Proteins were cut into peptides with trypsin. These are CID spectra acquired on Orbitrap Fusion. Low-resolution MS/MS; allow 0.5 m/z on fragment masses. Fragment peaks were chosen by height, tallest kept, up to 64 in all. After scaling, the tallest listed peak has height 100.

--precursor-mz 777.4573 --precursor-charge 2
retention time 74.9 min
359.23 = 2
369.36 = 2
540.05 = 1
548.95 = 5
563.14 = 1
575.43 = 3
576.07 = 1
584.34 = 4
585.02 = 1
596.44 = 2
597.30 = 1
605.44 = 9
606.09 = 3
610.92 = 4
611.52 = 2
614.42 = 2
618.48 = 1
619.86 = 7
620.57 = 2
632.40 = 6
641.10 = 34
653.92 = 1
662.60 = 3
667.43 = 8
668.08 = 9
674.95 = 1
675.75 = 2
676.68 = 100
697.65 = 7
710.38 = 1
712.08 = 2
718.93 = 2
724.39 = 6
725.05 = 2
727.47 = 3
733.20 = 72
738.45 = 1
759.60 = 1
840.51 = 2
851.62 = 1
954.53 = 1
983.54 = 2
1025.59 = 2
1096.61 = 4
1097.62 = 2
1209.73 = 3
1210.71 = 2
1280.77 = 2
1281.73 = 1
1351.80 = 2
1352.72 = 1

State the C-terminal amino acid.
Alanine [A].

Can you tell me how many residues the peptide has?
The peptide has 16 residues.

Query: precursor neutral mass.
Subtract 1.00728 from the m/z and multiply the result by 2: 1552.900 Da.

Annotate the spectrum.
548.95 is b_11^2; 605.44 is b_12^2; 641.10 is b_13^2; 667.43 is y_14-H2O^2 or b_14-H2O^2; 676.68 is y_14^2 or b_14^2; 727.47 is b_7; 733.20 is b_15^2 or y_15-H2O^2; 1096.61 is b_11; 1097.62 is b_11 iso1; 1209.73 is b_12; 1210.71 is b_12 iso1; 1280.77 is b_13; 1281.73 is b_13 iso1

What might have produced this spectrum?
- AMRPSAILNAALAALA (99%)

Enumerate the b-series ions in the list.
b7, b11, b12 and b13.

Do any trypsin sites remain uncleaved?
It has none.

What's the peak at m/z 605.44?
m/z 605.44 represents b_12^2, namely the first 12 residues (AMRPSAILNAAL), charge 2+.